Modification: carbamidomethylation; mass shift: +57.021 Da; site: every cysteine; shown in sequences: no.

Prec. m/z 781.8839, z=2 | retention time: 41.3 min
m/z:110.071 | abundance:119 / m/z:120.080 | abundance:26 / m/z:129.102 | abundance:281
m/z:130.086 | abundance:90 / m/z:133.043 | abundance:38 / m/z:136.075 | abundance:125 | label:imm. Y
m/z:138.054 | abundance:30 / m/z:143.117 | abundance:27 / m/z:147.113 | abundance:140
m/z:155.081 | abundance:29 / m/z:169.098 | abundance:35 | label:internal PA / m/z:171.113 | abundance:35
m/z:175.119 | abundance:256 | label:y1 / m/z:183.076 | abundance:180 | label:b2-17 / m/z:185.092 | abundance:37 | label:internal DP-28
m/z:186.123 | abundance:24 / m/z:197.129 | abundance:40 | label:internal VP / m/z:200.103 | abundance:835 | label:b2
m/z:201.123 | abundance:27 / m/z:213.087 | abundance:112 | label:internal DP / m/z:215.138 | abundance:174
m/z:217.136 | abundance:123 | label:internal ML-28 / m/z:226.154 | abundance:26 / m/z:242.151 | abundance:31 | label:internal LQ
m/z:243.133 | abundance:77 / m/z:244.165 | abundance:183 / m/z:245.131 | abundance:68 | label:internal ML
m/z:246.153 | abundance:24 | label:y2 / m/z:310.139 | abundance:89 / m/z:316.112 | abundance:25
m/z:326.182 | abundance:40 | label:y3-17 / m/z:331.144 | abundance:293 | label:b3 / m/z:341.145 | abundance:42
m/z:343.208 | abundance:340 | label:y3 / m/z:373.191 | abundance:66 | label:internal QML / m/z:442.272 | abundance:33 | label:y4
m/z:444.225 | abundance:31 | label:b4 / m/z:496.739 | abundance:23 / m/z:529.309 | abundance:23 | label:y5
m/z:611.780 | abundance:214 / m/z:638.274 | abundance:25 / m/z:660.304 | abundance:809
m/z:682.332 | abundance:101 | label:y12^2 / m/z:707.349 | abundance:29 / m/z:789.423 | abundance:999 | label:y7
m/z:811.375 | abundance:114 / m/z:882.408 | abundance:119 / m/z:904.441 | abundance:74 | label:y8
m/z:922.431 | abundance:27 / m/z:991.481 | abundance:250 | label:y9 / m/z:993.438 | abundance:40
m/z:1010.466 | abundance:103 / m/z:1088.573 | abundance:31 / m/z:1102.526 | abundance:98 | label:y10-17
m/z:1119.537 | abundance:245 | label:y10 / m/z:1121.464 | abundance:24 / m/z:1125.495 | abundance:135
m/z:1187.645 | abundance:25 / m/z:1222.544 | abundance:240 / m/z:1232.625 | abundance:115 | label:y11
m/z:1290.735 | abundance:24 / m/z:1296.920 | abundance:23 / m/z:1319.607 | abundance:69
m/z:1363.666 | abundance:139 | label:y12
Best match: AQMLQSDPYSVPAR 99%
Mods: none; Chemical formula: C67H107N19O22S; Calculated mass: 1561.7559 Da; Error: -1.7 ppm; Intensity explained: 57%; Protein: Vinculin (VCL, P18206); Position in protein: 92-105; Measured neutral mass: 1561.753 Da; Residues the ladder does not order: A1-Q2, P8-Y9

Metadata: Species of origin: Homo sapiens. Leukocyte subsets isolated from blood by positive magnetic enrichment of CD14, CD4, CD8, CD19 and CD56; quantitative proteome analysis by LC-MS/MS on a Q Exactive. Recorded for this sample: clinical group: rheumatoid arthritis; material: CD56+ NK cells; treatment: tocilizumab; time: 4 months; method: LC-MS/MS Q Exactive. Acquired with HCD fragmentation.